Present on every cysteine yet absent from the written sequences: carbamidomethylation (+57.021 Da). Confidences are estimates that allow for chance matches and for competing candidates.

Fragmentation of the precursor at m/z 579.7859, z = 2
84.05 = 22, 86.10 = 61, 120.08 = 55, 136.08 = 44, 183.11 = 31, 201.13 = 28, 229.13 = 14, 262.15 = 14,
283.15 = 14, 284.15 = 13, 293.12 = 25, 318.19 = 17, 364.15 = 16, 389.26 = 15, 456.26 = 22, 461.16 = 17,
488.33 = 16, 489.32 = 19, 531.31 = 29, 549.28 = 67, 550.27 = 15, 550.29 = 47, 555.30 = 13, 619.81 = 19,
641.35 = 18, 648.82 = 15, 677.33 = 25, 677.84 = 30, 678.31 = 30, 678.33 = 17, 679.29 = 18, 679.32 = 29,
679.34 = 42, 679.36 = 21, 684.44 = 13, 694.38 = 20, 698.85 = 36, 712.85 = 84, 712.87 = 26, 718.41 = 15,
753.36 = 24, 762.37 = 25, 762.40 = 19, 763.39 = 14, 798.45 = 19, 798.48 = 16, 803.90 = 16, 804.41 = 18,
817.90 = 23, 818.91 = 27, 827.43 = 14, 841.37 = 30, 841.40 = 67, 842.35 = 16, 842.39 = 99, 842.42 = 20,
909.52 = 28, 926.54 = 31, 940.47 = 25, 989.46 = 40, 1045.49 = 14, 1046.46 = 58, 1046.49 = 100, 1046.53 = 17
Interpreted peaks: imm. L/I 86.10, imm. F 120.08, imm. Y 136.08, y2 262.15, b3 318.19, y4 549.28, y5 678.33, y6 841.37, y8 1045.49
Sequences that fit:
1. LGFYEWTSR, 90%
Modifications: none
Elemental formula: C55H75N13O15
Calculated monoisotopic mass: 1157.5506 Da
Precursor error: +5.8 ppm
Share of listed intensity explained: 17%
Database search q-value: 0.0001
Source protein: Alpha-galactosidase A (GLA, P06280)
Location: 394-402
Protein's organism: Homo sapiens

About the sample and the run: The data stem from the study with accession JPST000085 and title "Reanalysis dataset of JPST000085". The origin of the sample is Homo sapiens. Peptides were generated by digestion with trypsin. The data come from TripleTOF 5600.